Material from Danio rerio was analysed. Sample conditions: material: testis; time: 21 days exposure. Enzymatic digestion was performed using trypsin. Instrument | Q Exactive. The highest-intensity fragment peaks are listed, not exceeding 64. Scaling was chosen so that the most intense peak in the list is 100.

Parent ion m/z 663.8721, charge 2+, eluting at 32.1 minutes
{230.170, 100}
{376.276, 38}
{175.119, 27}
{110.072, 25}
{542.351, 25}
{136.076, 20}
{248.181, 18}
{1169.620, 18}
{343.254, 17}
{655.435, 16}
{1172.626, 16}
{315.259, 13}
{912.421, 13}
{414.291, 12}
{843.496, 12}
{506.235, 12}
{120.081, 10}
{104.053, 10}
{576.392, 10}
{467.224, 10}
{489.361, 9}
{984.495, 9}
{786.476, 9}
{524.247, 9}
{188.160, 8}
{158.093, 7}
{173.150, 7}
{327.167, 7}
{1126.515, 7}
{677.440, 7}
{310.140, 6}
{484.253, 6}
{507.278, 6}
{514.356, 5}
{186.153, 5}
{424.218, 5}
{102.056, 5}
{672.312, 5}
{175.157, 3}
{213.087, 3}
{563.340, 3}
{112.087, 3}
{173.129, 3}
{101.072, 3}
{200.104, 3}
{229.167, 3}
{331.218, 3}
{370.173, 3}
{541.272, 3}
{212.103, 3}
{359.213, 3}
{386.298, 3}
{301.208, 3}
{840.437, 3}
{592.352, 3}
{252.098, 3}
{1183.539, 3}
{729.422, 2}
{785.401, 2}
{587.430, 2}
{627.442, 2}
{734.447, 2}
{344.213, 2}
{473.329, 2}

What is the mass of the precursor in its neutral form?
A neutral mass of 1325.730 Da follows from (m/z − 1.00728) × 2.

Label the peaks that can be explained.
y(1) +R: 175.119
y(4) +PPD: 484.253
y(5) +G: 541.272
y(6) +M: 672.312
y(7) +I: 785.401
y(9) +AQ: 984.495
b(1) +(+229.16)-I: 343.254
b(2) +A: 414.291
b(3) +Q: 542.351
b(4) +I: 655.435
b(5) +M: 786.476
b(6) +G: 843.496
y(1)-NH3: 158.093
y(3)-NH3: 370.173
y(4)-NH3: 467.224
y(5)-NH3: 524.247
a(1): 315.259
a(2): 386.298
a(3): 514.356
a(4): 627.442
internal-PPD: 310.140
immonium Q: 101.072
immonium M: 104.053
immonium R-NH3: 112.087
cleaved tag: 230.170

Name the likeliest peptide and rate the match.
(+229.16)-IAQIMGPPDR, probability 0.99

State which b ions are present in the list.
b1, b2, b3, b4, b5 and b6.